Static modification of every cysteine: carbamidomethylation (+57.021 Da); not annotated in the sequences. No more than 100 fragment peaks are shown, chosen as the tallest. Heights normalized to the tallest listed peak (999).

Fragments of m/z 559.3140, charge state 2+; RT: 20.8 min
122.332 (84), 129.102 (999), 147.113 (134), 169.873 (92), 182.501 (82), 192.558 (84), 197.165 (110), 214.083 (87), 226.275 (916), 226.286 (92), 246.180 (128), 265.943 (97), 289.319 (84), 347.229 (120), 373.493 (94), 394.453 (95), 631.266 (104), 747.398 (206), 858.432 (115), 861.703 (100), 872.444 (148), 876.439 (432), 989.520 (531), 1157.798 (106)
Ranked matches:
* KLEANSQTVK (prob. 99%)
Formula: C47H84N14O17 | Theoretical neutral mass: 1116.6139 Da | Precursor mass error: -0.4 ppm | Share of listed intensity explained: 56% | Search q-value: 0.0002 | Organism: Chlamydomonas reinhardtii | Neutral mass: 1116.613 Da
Peak assignments: 129.102 -> y1-H2O | 147.113 -> y1 | 246.180 -> y2 | 347.229 -> y3 | 747.398 -> y7 | 858.432 -> y8-H2O | 872.444 -> b8 | 876.439 -> y8 | 989.520 -> y9

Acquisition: The study covers Synechocystis sp. PCC 6803 and Chlamydomonas reinhardtii. Conditions of this sample: extract: co-immunoprecipitation eluate, in-gel trypsin digest. The enzyme used for digestion was trypsin. These are HCD spectra.